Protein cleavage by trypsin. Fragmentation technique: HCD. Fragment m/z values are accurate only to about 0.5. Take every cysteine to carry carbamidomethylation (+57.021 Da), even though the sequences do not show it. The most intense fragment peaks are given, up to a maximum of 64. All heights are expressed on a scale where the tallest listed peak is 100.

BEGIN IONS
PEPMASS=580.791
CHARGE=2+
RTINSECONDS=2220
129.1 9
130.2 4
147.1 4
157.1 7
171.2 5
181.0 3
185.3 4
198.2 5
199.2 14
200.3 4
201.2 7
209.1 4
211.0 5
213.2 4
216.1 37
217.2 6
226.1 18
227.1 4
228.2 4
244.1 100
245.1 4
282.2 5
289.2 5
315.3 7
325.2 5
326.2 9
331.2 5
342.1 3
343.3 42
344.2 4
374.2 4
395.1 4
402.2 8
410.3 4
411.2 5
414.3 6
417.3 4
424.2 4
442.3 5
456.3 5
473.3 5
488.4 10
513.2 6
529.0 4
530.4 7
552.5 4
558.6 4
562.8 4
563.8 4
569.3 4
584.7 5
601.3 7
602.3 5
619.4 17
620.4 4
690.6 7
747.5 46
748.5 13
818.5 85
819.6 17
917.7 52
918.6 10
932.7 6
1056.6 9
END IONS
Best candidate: NEVAGAMAQAAK
How sure: 99%
Modifications: none | Molecular formula: C47H81N15O17S | Calculated mass: 1159.5656 Da | Cleavages seen: 8 of 11 | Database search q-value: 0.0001 | From protein: Phage shock protein A homolog (DR_1473, Q9RUB7) | Organism: Deinococcus radiodurans | Measured neutral mass: 1159.567 Da | Order not shown by the fragments: N1-E2, G5-A6
Labelled peaks:
| m/z | ion |
|---|---|
| 244.1 | b2 |
| 818.5 | y9 |
| 917.7 | y10 |
| 747.5 | y8 |
| 343.3 | b3 |
| 216.1 | a2 |
| 226.1 | b2-H2O |
| 619.4 | y6 |
| 819.6 | y9 iso1 |
| 748.5 | y8 iso1 |
| 488.4 | y5 |
| 918.6 | y10 iso1 |
| 129.1 | y1-H2O |
| 326.2 | b3-NH3 |
| 201.2 | y2-NH3 |
| 315.3 | a3 |
| 414.3 | b4 |
| 325.2 | b3-H2O |
| 289.2 | y3 |
| 147.1 | y1 |
| 620.4 | y6 iso1 |
| 417.3 | y4 |